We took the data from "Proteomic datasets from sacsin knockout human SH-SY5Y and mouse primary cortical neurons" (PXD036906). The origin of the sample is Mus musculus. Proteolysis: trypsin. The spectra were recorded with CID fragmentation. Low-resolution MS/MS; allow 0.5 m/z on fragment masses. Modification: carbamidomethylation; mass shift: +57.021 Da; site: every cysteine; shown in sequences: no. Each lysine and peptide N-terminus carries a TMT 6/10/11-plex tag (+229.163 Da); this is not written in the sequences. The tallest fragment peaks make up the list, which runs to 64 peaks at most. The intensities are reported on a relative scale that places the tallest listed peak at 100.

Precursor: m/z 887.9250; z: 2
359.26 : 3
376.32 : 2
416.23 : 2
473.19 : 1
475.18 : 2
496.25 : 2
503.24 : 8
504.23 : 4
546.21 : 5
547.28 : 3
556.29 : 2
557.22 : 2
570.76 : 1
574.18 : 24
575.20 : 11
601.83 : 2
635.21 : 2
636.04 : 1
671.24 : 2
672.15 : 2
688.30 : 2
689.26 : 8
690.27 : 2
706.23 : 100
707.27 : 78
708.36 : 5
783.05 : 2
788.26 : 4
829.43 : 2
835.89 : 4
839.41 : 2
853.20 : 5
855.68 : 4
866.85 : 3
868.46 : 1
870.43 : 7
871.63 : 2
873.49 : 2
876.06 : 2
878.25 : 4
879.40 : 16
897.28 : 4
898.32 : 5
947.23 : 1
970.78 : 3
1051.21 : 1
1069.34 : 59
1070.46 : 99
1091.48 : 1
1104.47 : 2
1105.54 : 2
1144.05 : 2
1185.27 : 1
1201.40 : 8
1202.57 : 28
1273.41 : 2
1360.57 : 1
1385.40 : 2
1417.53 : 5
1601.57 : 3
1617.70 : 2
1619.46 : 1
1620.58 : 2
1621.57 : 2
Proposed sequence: EGSAPPEGDPAFSER
Assignment confidence: 0.99
Modifications: only the fixed ones; Molecular formula: C73[13C]4H116N19[15N]O28; Calculated monoisotopic mass: 1773.8372 Da; Precursor error: -1.0 ppm; Bonds covered: 7 of 14; Protein's organism: Mus musculus; Neutral mass: 1773.835 Da
Ion assignments: 359.26 b1; 416.23 b2; 475.18 a3; 503.24 b3; 546.21 a4; 556.29 b4-H2O; 574.18 b4; 575.20 b4 isotope; 671.24 b5; 689.26 y6-NH3; 690.27 y6-NH3 isotope; 706.23 y6; 878.25 y8; 897.28 b7; 1069.34 b9; 1201.40 y11